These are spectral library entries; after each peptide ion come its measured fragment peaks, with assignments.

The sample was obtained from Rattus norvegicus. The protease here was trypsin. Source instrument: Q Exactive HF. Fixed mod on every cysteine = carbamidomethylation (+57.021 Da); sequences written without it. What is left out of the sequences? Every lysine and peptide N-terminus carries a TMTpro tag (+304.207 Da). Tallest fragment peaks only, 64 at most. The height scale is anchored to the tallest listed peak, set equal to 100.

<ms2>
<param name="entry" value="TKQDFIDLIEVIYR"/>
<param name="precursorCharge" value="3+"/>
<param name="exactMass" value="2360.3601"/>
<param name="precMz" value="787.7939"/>
<Mz>110.071 120.081 136.076 159.092 175.119 176.049 204.044 230.170 233.180 305.215 319.071 321.156 323.225 359.120 404.283 406.262 448.113 451.320 519.150 550.335 562.156 614.420 658.214 661.457 662.460 675.240 679.377 745.461 792.460 874.503 905.542 907.025 921.514 926.529 949.567 987.586 1020.572 1081.650 1133.656 1228.719 1280.726 1296.692 1300.709 1341.802 1395.752 1456.829 1523.813 1569.914 1682.997 1911.110 1956.114 2022.073 2040.095 2050.126 2057.159 2131.200 2183.217 2187.226 2201.232 2205.245 2229.231 2234.243 2343.352 2361.368</Mz>
<intensity>3 9 8 3 8 3 11 7 3 5 5 3 3 4 7 3 5 13 5 8 4 3 3 3 6 7 5 3 5 7 29 5 3 3 2 4 12 19 6 7 24 3 5 5 7 25 5 15 4 3 5 3 14 22 5 10 7 12 65 97 3 6 5 100</intensity>
<annotation>"" "Imm-F" "Imm-Y" "" "y1" "" "" "" "" "whole tag" "" "y2-NH3" "" "" "" "b1" "" "" "" "y4" "" "" "" "" "" "" "y5" "" "y6" "" "y7" "" "" "" "" "" "y8" "b4" "y9" "b5" "y10" "" "" "b6" "y11" "b7" "y12" "b8" "b9" "b11" "y13" "" "" "" "" "" "" "" "" "" "" "" "" "prec"</annotation>
</ms2>
Est. probability: 0.99

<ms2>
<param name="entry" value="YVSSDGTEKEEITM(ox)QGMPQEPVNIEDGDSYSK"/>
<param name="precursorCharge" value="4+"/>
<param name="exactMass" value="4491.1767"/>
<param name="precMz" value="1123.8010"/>
<Mz>138.055 169.133 200.139 204.087 226.118 230.170 305.214 311.171 355.161 424.255 451.320 468.277 538.352 551.282 553.298 567.346 654.378 665.326 701.415 778.409 788.447 788.930 856.437 960.016 960.496 1075.522 1143.548 1186.552 1204.565 1317.649 1431.693 1609.792 1627.813 1704.894 1805.939 1815.923 1833.934 1947.023 1964.943 1981.966 2004.050 2030.054 2048.069 2131.106 2177.094 2195.105 2212.131 2247.222 2259.162 2295.167 2316.184 2323.160 2362.167 2380.182 2419.227 2447.224 2466.211 2483.229 2493.208 2511.223 2736.337 2801.377 2865.378 4492.032</Mz>
<intensity>8 5 4 6 18 5 5 13 34 7 19 10 38 6 5 10 4 6 21 11 30 5 19 4 27 23 5 9 37 12 12 5 38 19 10 5 49 50 5 26 4 12 29 7 7 14 6 4 11 4 43 23 9 100 13 26 5 31 11 82 10 7 17 12</intensity>
<annotation>"" "" "" "" "PQ internal" "" "whole tag" "PVN internal" "PQE internal" "PVNI internal" "y1" "b1" "y2" "PQEPV internal" "PVNIE internal" "b2" "b3" "PQEPVN internal" "y3" "" "y4" "" "b5" "" "y6" "y7" "b8" "y8-H2O" "y8" "y9" "y10" "y12-H2O" "y12" "b10" "a11" "b11-H2O" "b11" "b12" "y15-NH3" "y15" "" "b13-H2O" "b13" "b14-CH4SO" "b14-H2O" "b14" "" "" "b15-CH4SO" "a15" "b16-CH4SO" "b15" "b16-H2O" "b16" "" "b17-CH4SO" "" "a17" "b17-H2O" "b17" "b19" "b20-CH4SO" "b20" ""</annotation>
</ms2>
Est. probability: 0.98

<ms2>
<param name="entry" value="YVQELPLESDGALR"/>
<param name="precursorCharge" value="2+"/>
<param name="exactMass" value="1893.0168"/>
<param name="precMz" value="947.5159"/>
<Mz>110.071 138.055 158.092 175.119 200.139 228.134 230.170 233.180 271.176 305.214 323.225 340.186 376.251 416.261 440.282 451.319 468.277 508.341 539.351 564.403 567.346 609.388 618.320 695.404 747.363 750.414 796.452 824.447 868.414 909.536 937.531 938.512 939.002 940.472 945.567 949.600 957.499 962.494 1070.584 1147.667 1199.627 1276.711 1309.677 1310.659 1327.685 1426.754 1478.769 1486.789 1589.817 1633.855 1661.849 1664.859 1715.861 1718.876 1721.881 1732.882 1736.896 1763.889 1877.974 1893.019 2043.972 2090.051 2679.319 2683.333</Mz>
<intensity>2 2 1 9 2 2 6 2 2 5 3 2 2 31 6 4 16 2 2 1 9 2 8 6 2 20 3 17 3 3 17 3 2 2 1 2 21 2 12 2 6 2 1 3 10 14 3 1 4 1 3 4 3 5 2 40 55 6 2 100 1 1 2 5</intensity>
<annotation>"" "" "y1-NH3" "y1" "VQ-CO internal" "VQ internal" "" "" "y2-NH3" "whole tag" "" "ELP internal" "" "y4" "a1" "" "b1" "" "a2" "" "b2" "" "y6" "b3" "y7" "" "a4" "b4" "" "a5" "b5" "prec-H2O++" "prec-NH3++" "y9-NH3" "" "" "y9" "" "y10" "b7" "y11" "b8" "y12-H2O" "y12-NH3" "y12" "y13" "b10" "" "" "" "" "" "" "" "" "" "" "" "" "" "" "" "" ""</annotation>
</ms2>
Est. probability: 0.99

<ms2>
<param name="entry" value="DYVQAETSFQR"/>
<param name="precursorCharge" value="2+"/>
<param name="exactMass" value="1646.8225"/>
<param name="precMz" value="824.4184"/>
<Mz>110.071 120.081 136.076 158.092 175.087 175.119 230.170 233.180 286.151 305.214 323.225 405.719 420.241 433.219 441.238 523.229 534.284 537.278 540.256 555.310 583.304 633.352 638.326 654.378 682.373 720.384 767.368 810.432 815.417 819.454 829.330 838.405 881.468 928.398 949.436 966.464 979.483 1010.512 1015.430 1065.533 1108.526 1110.557 1114.499 1180.581 1198.591 1210.587 1228.597 1286.546 1343.628 1400.650 1415.636 1418.663 1442.663 1447.679 1469.633 1470.658 1473.678 1476.673 1486.658 1487.677 1491.701 1516.690 1603.802 1647.828</Mz>
<intensity>3 2 1 2 3 11 4 2 2 3 3 1 9 1 1 1 5 1 4 1 6 2 8 2 7 3 2 8 3 3 2 5 4 1 1 6 1 5 2 5 4 2 16 2 2 2 26 2 2 2 2 4 2 2 4 3 13 2 20 43 89 10 2 100</intensity>
<annotation>"" "Imm-F" "Imm-Y" "y1-NH3" "" "y1" "" "" "y2-NH3" "whole tag" "" "" "b1" "y3-NH3" "" "" "" "y4" "" "a2" "b2" "" "y5" "a3" "b3" "" "y6" "b4" "prec-H2O++" "" "" "y7" "b5" "" "y8-NH3" "y8" "" "b6" "" "y9" "" "" "" "b8-H2O" "b8" "y10-H2O" "y10" "" "" "" "" "" "" "" "" "" "" "" "" "" "" "" "" "prec"</annotation>
</ms2>
Est. probability: 0.99

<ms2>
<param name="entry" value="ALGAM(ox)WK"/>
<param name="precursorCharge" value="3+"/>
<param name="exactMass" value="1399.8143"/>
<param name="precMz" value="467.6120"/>
<Mz>110.071 120.081 136.076 138.055 144.081 159.092 170.060 175.119 199.086 219.080 226.082 230.170 233.180 242.129 243.109 273.684 305.214 306.127 323.225 348.257 376.252 388.288 404.225 404.283 418.298 440.282 450.317 451.320 461.304 461.340 477.299 489.336 506.326 522.357 545.354 546.357 572.372 574.329 579.378 589.399 616.389 617.394 620.373 628.363 636.397 637.399 643.410 647.383 672.439 692.463 700.432 711.389 717.457 720.436 764.429 784.435 791.474 848.495 858.515 886.510 1078.617 1176.692 1181.703 1336.823</Mz>
<intensity>6 5 2 6 2 47 6 2 3 2 2 8 3 3 3 4 15 5 3 7 27 7 2 3 2 2 4 79 2 2 4 19 3 2 4 91 6 3 5 21 4 100 18 3 2 57 4 5 2 2 10 2 5 10 14 2 3 3 6 2 2 7 3 12</intensity>
<annotation>"" "" "" "" "" "Imm-W" "" "" "" "AM(ox) internal" "" "" "" "" "" "" "whole tag" "" "" "a1" "b1" "" "" "" "" "" "" "y1" "" "a2" "" "b2" "" "" "" "b3" "" "" "" "a4" "" "b4" "y2-NH3" "" "" "y2" "" "" "" "" "b5-CH4SO" "" "" "y3-CH4SO" "b5" "y3" "y4-CH4SO" "y5-CH4SO" "" "b6-CH4SO" "" "" "" ""</annotation>
</ms2>
Est. probability: 0.99

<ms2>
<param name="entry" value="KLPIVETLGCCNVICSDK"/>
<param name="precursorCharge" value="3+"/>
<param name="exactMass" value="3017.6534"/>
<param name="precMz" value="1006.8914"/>
<Mz>110.071 169.133 197.128 217.133 230.170 245.128 305.214 344.197 388.288 451.320 566.347 653.379 737.517 791.422 813.409 822.605 850.600 862.459 919.479 926.491 937.506 976.500 1025.562 1032.742 1060.738 1139.605 1159.807 1260.853 1279.609 1288.849 1299.635 1345.868 1361.901 1371.886 1389.895 1484.970 1502.980 1516.687 1560.003 1577.027 1629.020 1660.930 1669.874 1692.038 1720.032 1778.975 1789.054 1796.986 1857.971 1880.063 1894.040 1903.098 1949.090 1966.113 1977.089 1991.092 1995.105 2065.180 2071.139 2093.173 2433.349 2858.525 2862.537 3019.654</Mz>
<intensity>9 6 9 7 11 6 9 13 7 33 13 33 33 10 83 8 53 16 9 65 6 7 13 21 49 10 43 6 20 63 7 8 7 33 69 21 31 14 31 6 6 43 7 14 14 9 11 20 7 9 13 9 6 10 7 100 36 7 6 23 18 7 16 28</intensity>
<annotation>"" "" "" "" "" "" "whole tag" "" "" "y1" "y2" "y3" "b1" "" "y4" "a2" "b2" "" "" "y5" "" "" "y6" "a4" "b4" "y7" "b5" "a6" "" "b6" "y8" "" "a7" "b7-H2O" "b7" "b8-H2O" "b8" "y10" "b9" "" "" "" "" "a10" "b10" "" "" "" "" "b11" "" "" "" "" "b12-NH3" "" "" "a13" "" "b13" "" "" "" ""</annotation>
</ms2>
Est. probability: 0.99